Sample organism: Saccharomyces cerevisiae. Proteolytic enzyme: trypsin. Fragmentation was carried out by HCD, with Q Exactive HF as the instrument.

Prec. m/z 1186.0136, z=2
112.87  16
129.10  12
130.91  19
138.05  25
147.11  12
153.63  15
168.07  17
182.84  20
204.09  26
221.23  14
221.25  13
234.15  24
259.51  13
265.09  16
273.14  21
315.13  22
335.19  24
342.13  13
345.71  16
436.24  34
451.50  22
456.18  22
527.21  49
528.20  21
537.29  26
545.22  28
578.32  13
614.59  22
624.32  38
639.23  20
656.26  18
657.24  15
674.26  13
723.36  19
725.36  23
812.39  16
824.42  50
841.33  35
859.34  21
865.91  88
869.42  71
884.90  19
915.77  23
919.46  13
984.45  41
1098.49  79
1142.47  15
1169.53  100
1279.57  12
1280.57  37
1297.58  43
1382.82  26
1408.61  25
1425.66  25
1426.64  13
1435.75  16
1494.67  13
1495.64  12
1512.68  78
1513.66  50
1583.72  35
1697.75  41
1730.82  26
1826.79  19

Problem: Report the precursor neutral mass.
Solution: 2370.013 Da, the result of (m/z minus 1.00728) times 2.

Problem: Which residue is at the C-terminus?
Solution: K, that is, lysine.

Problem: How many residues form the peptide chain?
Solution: Residues: 23.

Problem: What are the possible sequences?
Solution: ETENAENASQQANDGSTSTTTSK (firm)

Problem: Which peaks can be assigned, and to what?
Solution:
y1	147.11
y2	234.15
y3	335.19
y4	436.24
y5	537.29
y6	624.32
y7	725.36
y8	812.39
y9	869.42
y10	984.45
y11	1098.49
y12	1169.53
y13	1297.58
y14	1425.66
y15	1512.68
y16	1583.72
y17	1697.75
y18	1826.79
b5	545.22
b6	674.26
b8	859.34
y1-H2O	129.10
y13-H2O	1279.57
y13-NH3	1280.57
y14-NH3	1408.61
y15-H2O	1494.67
y15-NH3	1495.64
b3-H2O	342.13
b4-H2O	456.18
b5-H2O	527.21
b5-NH3	528.20
b6-H2O	656.26
b6-NH3	657.24
b8-H2O	841.33
int. ENA	315.13